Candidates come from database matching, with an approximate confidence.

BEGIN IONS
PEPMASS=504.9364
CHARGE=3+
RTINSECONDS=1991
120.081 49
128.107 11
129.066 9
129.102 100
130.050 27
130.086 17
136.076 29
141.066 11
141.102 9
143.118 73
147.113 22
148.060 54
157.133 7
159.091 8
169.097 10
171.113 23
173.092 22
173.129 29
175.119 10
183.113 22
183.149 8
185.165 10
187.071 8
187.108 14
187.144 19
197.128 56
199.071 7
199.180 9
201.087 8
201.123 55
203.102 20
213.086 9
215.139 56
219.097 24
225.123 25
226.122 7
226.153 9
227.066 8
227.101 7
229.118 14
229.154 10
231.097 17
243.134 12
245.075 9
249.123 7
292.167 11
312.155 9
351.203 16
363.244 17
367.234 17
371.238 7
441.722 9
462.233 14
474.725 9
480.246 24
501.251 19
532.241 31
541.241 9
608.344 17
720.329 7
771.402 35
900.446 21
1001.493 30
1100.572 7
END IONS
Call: ELGIVTEYKEGFK
Probability correct: 99%
Modifications: none; Molecular formula: C70H109N15O22; Theoretical neutral mass: 1511.7872 Da; Intensity explained: 39%; Backbone bonds with an ion: 9 of 12; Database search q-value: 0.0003; Neutral mass: 1511.787 Da; Stretches of unproven order: E1-L2, G3-I4, G11-F12
Peaks accounted for:
m/z 129.10: y1-H2O
m/z 215.14: a2
m/z 120.08: F immonium
m/z 771.40: y6
m/z 1001.49: y8
m/z 136.08: Y immonium
m/z 225.12: b2-H2O
m/z 480.25: y4
m/z 147.11: y1
m/z 900.45: y7
m/z 501.25: y8^2
m/z 130.09: y1-NH3
m/z 608.34: y5
m/z 351.20: y3
m/z 462.23: y4-H2O
m/z 243.13: b2
m/z 441.72: y7-H2O^2
m/z 1100.57: y9

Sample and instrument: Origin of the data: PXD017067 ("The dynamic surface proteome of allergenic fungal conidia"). Experimental condition: organism: Alternaria alternata; material: resting conidia. Enzymatic digestion was performed using trypsin. Note that the instrument was Q Exactive.